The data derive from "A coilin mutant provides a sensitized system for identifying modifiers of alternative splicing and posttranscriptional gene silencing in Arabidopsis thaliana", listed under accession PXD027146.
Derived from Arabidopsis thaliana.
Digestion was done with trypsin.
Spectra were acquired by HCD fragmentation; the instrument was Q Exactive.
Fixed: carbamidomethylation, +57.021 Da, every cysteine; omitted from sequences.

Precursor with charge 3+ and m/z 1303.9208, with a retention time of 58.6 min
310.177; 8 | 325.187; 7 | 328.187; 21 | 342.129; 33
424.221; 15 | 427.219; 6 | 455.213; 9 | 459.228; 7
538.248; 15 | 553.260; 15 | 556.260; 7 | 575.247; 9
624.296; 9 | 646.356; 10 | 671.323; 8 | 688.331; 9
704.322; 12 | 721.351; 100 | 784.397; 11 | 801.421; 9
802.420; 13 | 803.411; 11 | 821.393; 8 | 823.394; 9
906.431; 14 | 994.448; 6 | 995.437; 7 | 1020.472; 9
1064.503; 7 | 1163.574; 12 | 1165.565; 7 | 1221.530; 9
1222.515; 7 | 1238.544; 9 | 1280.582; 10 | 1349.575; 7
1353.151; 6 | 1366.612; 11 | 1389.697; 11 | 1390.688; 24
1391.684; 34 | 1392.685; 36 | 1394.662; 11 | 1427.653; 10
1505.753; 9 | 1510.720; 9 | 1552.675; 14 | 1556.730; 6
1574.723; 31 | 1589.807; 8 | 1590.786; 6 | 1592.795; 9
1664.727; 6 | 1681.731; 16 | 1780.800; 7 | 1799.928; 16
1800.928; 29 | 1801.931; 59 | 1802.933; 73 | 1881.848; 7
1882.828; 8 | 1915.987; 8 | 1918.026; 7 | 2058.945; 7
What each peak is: y2 310.177 | y3 424.221 | y4 553.260 | y5 624.296 | y6 721.351 | y8 906.431 | y9 1020.472 | y10 1238.544 | y11 1366.612 | y12 1552.675 | y13 1681.731 | y14 1780.800 | y15 1881.848 | b9 1064.503 | b10 1165.565 | b11 1280.582 | b12 1427.653 | b13 1574.723 | y6-NH3 704.322 | y10-NH3 1221.530 | y11-NH3 1349.575 | y13-NH3 1664.727 | b3-H2O 325.187 | b13-CH4SO 1510.720 | b13-H2O 1556.730 | internal-PED 342.129 | internal-PEDI 455.213 | internal-PEDIT 556.260 | internal-PAENY 575.247
Putative IDs:
1. DKVSLTCM(ox)ITDFFPEDITVEWQW(diox)NGQPAENYK: 90%
Mods: oxidation on M8 and dioxidation on W23; Matched intensity: 44%; Bonds covered: 18 of 31; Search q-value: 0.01; Neutral mass: 3908.741 Da